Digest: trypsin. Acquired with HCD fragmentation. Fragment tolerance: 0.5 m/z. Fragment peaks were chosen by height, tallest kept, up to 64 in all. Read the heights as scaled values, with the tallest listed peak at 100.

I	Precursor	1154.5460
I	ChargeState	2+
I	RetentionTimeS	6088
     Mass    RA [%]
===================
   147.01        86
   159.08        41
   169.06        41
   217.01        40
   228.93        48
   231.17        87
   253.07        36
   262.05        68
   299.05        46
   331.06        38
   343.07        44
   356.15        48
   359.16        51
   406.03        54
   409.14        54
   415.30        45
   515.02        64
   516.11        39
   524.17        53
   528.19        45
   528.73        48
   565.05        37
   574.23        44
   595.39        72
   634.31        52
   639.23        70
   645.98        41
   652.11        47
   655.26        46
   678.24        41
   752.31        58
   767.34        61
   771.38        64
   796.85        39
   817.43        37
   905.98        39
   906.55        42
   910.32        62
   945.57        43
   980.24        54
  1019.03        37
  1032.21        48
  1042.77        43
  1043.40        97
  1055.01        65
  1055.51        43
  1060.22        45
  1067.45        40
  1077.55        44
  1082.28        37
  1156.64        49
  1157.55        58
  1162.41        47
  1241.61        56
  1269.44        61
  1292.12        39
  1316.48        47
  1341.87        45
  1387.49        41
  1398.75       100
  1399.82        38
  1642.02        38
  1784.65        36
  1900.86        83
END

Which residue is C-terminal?
Lysine, written K.

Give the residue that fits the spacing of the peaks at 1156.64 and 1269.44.
The difference is 112.80, which corresponds to leucine or isoleucine (L/I), residue mass 113.08.

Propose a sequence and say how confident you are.
AEADRELEELLESALDDFDK (99%)

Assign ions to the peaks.
1398.75 b12
1043.40 b9
147.01 y1
639.23 y5
262.05 y2
910.32 y8
767.34 b7-H2O
1269.44 b11
752.31 y6
409.14 y3
524.17 y4
1156.64 b10
1399.82 b12 13C
1019.03 y17^2
1784.65 b16

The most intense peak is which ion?
m/z: 1398.75 | Ion: b12 | Description: the first 12 residues (AEADRELEELLE), charge 1+

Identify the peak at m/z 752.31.
The annotation at m/z 752.31 is y6, which stands for the last 6 residues (LDDFDK), charge 1+.